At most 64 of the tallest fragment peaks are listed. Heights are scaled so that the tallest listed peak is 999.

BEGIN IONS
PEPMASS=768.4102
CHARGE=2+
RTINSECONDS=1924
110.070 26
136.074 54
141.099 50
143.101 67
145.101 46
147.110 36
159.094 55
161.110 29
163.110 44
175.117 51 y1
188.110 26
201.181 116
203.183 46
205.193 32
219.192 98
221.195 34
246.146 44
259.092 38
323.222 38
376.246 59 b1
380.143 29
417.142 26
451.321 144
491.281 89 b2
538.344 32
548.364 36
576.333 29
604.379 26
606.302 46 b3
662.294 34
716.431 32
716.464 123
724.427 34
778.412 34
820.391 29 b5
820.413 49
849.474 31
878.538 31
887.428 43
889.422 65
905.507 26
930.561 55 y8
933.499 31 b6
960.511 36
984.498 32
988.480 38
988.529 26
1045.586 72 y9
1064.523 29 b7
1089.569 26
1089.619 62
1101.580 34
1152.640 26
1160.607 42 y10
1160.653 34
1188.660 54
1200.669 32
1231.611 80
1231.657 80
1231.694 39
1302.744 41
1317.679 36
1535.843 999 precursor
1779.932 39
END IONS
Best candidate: [iTRAQ8plex]-ADDVDLMIIAR (confidence 90%)
Molecular formula: C59[13C]7H114N17[15N]O21S
Intensity explained: 38%
Bonds covered: 7 of 10
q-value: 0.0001
Measured neutral mass: 1534.806 Da
Residues the ladder does not order: V4-D5, I8-A10

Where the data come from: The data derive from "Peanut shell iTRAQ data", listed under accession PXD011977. The origin of the sample is Arachis hypogaea. Protease used: trypsin. Acquisition was done on TripleTOF 5600.